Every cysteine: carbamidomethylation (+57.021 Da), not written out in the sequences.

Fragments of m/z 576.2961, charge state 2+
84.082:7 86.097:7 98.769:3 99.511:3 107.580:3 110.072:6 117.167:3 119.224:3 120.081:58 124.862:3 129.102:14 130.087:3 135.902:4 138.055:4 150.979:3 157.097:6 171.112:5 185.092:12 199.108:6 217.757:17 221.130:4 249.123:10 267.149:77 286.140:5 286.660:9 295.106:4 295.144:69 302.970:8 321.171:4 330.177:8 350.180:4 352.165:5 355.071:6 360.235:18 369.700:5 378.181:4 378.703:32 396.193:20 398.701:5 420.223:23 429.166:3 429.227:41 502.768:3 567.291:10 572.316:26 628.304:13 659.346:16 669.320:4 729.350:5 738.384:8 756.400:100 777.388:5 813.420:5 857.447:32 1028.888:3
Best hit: FFTPSPDGRK - near certain, 99%
Modifications: none | Formula: C53H78N14O15 | Monoisotopic mass: 1150.5771 Da | Precursor mass error: +0.5 ppm | Share of listed intensity explained: 83% | Bond coverage: 5 of 9 | From protein: Histone acetyltransferase KAT6A (KAT6A, Q92794) | Location: 416-425 | Protein's organism: Homo sapiens | Measured neutral mass: 1150.578 Da | Order taken from the database: P6-D7, G8-K10
Assignments:
84.082 → immonium K-NH3
120.081 → immonium F
129.102 → y1-H2O
130.087 → y1-NH3
157.097 → PS-CO internal
171.112 → TP-CO internal
185.092 → PS internal
199.108 → TP internal
221.130 → FT-CO internal
249.123 → FT internal
267.149 → a2
286.140 → TPS internal
286.660 → y5^2+
295.144 → b2
321.171 → y6-H2O^2+
330.177 → y6^2+
360.235 → y3
369.700 → y7-H2O^2+
378.181 → b3-H2O
378.703 → y7^2+
396.193 → b3
420.223 → y8-H2O^2+
429.227 → y8^2+
567.291 → precursor-H2O^2+
572.316 → y5
659.346 → y6
738.384 → y7-H2O
756.400 → y7
857.447 → y8

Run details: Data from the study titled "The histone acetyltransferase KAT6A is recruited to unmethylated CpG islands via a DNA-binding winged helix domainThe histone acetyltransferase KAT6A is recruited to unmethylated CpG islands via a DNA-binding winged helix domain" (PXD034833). Biological source: Homo sapiens. Affinity purification–mass spectrometry to identify interaction partners of the histone acetyltransferase KAT6A. FLAG-HA-tagged wild-type KAT6A, a winged helix WH1 KQ-AA DNA-binding mutant and a FLAG-HA-GFP control were stably expressed in HEK293 cells and immunoprecipitated, in biological triplicates. Experimental condition: strain: HEK293; material: cells; extract: FLAG immunoprecipitation. Peptides were produced with trypsin as the protease. Instrument: Q Exactive HF; fragmentation: HCD.